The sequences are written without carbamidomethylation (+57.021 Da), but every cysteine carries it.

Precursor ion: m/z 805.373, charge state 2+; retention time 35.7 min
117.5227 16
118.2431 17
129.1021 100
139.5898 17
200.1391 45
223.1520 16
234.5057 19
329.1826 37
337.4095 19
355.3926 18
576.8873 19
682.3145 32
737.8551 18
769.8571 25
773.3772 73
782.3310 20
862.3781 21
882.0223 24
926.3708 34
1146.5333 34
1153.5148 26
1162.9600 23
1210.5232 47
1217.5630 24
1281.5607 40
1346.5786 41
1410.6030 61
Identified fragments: 682.31 is y(6), 926.37 is y(8) +ED, 1153.51 is y(10) +NL, 1210.52 is y(11) +G, 1281.56 is y(12) +A, 1410.60 is y(13) +E, 769.86 is y(14)++ +K, 200.14 is b(2) +AK, 329.18 is b(3) +E, 129.10 is y(1)-H2O, 862.38 is y(8)-CH4SO, 1146.53 is y(11)-CH4SO, 1217.56 is y(12)-CH4SO, 737.86 is y(14)-CH4SO++, 773.38 is parent-CH4SO++
Proposed sequence: AKEAGNLEDSEM[+15.9949]TAK
Probability correct: 0.99
PTMs: oxidation on M12; Monoisotopic mass: 1608.7301 Da; Explained intensity: 71%; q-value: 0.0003; Protein match: Small ribosomal subunit protein mS43 (MRP1, P10662); Taxon: Saccharomyces cerevisiae; Precursor neutral mass: 1608.731 Da; Residues whose order the peaks leave open: N6-L7, E8-D9, S10-K15

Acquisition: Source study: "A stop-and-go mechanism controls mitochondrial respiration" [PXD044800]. The sample comes from Saccharomyces cerevisiae. Experimental condition: material: mitochondria. Proteins were cut into peptides with trypsin. The instrument was Orbitrap Exploris 480.